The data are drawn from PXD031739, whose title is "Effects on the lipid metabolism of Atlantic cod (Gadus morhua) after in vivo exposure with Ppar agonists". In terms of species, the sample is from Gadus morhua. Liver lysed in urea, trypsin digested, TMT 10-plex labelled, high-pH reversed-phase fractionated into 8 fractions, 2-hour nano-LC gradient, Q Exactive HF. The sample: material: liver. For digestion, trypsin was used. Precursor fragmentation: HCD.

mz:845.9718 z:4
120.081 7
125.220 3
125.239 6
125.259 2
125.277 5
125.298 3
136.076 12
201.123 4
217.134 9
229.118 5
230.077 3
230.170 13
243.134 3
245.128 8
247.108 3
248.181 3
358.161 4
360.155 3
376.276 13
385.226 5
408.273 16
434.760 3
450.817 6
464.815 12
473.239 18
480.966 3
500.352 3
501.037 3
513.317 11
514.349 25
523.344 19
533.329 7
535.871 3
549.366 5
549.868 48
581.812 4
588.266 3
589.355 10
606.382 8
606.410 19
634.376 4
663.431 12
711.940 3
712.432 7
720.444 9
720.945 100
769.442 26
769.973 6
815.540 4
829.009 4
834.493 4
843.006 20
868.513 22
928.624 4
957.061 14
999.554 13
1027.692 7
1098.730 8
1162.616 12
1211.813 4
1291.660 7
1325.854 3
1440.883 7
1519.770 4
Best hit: [TMT6plex]-K[TMT6plex]VEIVAINDPFIDLEYM[Oxidation]VYMFK[TMT6plex] (confidence 60%) / [TMT6plex]-K[TMT6plex]VEIVAINDPFIDLEYMVYM[Oxidation]FK[TMT6plex] (confidence 40%)
Localization is not certain.
Species: Gadus morhua
Precursor neutral mass: 3379.858 Da
Assignments (top candidate): 120.081 [F immonium], 136.076 [Y immonium], 201.123 [internal-VE-28], 217.134 [internal-PF-28], 229.118 [internal-VE], 230.077 [internal-ND], 230.170 [tag ion], 243.134 [internal-EI], 245.128 [internal-PF], 358.161 [internal-DLE], 360.155 [internal-DPF], 376.276 [y(1)], 408.273 [b(3)^2+], 464.815 [b(4)^2+], 473.239 [internal-DPFI], 514.349 [b(5)^2+], 523.344 [y(2)], 549.868 [b(6)^2+], 606.410 [b(7)^2+], 663.431 [b(8)^2+], 711.940 [b(9)-18^2+], 712.432 [b(9)-17^2+], 720.945 [b(9)^2+], 815.540 [b(3)], 834.493 [b(11)-17^2+], 843.006 [b(11)^2+], 928.624 [b(4)], 957.061 [b(13)^2+], 999.554 [y(6)-64], 1027.692 [b(5)], 1098.730 [b(6)], 1162.616 [y(7)-64], 1211.813 [b(7)], 1291.660 [y(8)-64], 1325.854 [b(8)], 1440.883 [b(9)], 1519.770 [y(10)-64]